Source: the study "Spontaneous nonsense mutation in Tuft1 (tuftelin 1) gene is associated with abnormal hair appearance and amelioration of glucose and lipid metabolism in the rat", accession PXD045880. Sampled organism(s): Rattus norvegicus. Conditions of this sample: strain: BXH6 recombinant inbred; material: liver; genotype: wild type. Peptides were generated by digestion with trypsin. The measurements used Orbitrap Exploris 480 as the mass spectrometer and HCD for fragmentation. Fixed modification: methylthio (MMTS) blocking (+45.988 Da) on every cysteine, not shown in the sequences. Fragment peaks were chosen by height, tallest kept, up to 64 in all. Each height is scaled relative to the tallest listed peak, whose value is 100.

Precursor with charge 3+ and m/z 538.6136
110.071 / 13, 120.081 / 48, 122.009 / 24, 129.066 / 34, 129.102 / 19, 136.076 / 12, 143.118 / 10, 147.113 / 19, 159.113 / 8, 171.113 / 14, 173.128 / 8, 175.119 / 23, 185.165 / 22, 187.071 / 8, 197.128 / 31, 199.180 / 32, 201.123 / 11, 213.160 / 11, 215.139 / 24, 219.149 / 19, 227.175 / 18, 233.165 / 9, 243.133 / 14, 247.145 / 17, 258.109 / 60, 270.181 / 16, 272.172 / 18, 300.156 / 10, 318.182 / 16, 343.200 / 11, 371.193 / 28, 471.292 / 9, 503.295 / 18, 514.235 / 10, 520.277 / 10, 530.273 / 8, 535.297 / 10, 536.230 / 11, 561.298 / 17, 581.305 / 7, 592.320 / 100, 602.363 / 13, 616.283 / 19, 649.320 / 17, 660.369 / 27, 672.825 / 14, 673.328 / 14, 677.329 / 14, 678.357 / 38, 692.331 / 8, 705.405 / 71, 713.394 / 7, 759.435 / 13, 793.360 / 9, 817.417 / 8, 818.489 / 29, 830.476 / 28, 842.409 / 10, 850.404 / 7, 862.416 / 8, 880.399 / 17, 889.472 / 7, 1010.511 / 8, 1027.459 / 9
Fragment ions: 175.119 -> y1 | 520.277 -> y4 | 692.331 -> y6 | 793.360 -> y7 | 880.399 -> y8 | 1027.459 -> y9 | 514.235 -> y9^2 | 616.283 -> y11^2 | 672.825 -> y12^2 | 171.113 -> b2 | 270.181 -> b3 | 143.118 -> a2 | 110.071 -> Imm-H | 120.081 -> Imm-F | 673.328 -> y12^2 13C
ID: LGVLGFFSTGDHHAR
Reliability: firm
Modified residues: none | Error: +4.9 ppm | Bonds covered: 9 of 14 | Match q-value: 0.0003 | Protein: Carboxylic ester hydrolase (Ces2g, A6IYL4) | Position in protein: 180-194 | Observed mass: 1612.819 Da
Likely co-fragmented peptide: AGELIGNFVR (2+), giving 129.066 -> b2 | 258.109 -> b3 | 371.193 -> b4 | 535.297 -> y4 | 592.320 -> y5 | 705.405 -> y6 | 818.489 -> y7